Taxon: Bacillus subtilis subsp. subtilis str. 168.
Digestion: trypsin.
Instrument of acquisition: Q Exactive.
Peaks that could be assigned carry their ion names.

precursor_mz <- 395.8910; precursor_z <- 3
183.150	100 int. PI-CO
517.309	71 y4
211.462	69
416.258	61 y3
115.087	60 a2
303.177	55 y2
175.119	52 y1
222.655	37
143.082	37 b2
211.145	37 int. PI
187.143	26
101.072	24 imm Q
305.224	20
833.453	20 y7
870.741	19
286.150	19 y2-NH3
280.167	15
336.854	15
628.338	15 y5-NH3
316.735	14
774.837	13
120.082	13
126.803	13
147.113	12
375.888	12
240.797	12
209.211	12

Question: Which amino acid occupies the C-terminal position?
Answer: That is arginine (R).

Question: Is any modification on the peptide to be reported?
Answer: None.

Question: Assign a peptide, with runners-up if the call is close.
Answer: AAPISTQTLQR 0.99

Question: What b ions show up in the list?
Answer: b2.

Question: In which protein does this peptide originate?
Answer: Adenylosuccinate lyase (purB, P12047), residues 206 to 216.

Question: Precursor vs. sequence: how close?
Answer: The mass error is -0.1 ppm, as the calculated m/z is 395.8911.